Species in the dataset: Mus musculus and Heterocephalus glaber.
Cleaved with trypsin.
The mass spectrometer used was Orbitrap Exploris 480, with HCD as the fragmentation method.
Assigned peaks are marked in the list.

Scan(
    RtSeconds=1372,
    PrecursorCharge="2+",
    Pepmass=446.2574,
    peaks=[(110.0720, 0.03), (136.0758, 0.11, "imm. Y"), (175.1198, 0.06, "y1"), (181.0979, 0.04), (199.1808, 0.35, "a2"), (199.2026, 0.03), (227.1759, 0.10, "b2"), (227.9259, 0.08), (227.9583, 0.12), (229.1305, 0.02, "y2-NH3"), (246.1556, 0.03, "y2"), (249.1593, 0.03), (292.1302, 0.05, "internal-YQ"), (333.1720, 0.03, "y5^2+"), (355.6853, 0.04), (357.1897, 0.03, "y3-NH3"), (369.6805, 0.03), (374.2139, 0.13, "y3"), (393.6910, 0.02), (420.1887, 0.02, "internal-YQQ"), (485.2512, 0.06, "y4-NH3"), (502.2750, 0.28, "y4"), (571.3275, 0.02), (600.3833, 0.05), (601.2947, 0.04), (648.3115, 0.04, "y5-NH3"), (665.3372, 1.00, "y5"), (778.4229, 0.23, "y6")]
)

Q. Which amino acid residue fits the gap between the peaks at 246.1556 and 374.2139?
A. The residue mass of glutamine (Q) is 128.0586, which matches the gap of 128.0583.

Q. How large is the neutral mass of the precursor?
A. M = (m/z − 1.00728) × 2 = 890.500 Da.

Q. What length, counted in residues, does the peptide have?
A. The peptide is 7 residues long.

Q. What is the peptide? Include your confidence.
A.
1. LLYQQAR, 0.99

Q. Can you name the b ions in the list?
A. b2.